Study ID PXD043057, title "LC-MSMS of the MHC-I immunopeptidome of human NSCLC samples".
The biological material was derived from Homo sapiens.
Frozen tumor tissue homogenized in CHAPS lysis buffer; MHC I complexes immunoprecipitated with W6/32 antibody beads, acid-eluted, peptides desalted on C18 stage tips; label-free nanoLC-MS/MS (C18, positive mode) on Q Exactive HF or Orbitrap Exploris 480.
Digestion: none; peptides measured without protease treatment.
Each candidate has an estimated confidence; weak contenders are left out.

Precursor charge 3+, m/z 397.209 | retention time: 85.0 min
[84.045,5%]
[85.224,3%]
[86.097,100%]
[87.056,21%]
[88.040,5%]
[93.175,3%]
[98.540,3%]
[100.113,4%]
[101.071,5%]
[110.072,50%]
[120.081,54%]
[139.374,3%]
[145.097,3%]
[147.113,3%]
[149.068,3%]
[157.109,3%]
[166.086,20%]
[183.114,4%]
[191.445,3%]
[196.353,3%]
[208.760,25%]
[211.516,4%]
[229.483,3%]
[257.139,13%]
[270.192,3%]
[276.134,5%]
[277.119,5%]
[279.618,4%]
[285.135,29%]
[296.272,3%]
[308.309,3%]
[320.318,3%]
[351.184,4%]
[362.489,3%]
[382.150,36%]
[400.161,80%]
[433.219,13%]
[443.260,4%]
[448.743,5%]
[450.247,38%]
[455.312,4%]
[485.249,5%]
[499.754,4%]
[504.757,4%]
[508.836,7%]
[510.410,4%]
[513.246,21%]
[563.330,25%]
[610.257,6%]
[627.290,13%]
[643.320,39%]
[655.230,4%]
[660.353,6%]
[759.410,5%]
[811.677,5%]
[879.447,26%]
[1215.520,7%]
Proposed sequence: HFDLNLRQF [99%]
Intensity explained: 77%
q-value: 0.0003
Neutral mass: 1188.605 Da
Identified fragments:
[84.045,5%] = Q-17 immonium
[85.224,3%] = none
[86.097,100%] = L/I immonium
[87.056,21%] = N immonium
[88.040,5%] = D immonium
[93.175,3%] = none
[98.540,3%] = none
[100.113,4%] = none
[101.071,5%] = Q immonium
[110.072,50%] = H immonium
[120.081,54%] = F immonium
[139.374,3%] = none
[145.097,3%] = none
[147.113,3%] = none
[149.068,3%] = none
[157.109,3%] = none
[166.086,20%] = y1
[183.114,4%] = none
[191.445,3%] = none
[196.353,3%] = none
[208.760,25%] = none
[211.516,4%] = none
[229.483,3%] = none
[257.139,13%] = a2
[270.192,3%] = int. LR
[276.134,5%] = y2-18
[277.119,5%] = y2-17
[279.618,4%] = none
[285.135,29%] = b2
[296.272,3%] = none
[308.309,3%] = none
[320.318,3%] = none
[351.184,4%] = none
[362.489,3%] = none
[382.150,36%] = b3-18
[400.161,80%] = b3
[433.219,13%] = y3-17
[443.260,4%] = none
[448.743,5%] = b7(2+)
[450.247,38%] = y3
[455.312,4%] = none
[485.249,5%] = a4
[499.754,4%] = none
[504.757,4%] = none
[508.836,7%] = none
[510.410,4%] = none
[513.246,21%] = b4
[563.330,25%] = y4
[610.257,6%] = b5-17
[627.290,13%] = b5
[643.320,39%] = none
[655.230,4%] = none
[660.353,6%] = y5-17
[759.410,5%] = none
[811.677,5%] = none
[879.447,26%] = b7-17
[1215.520,7%] = none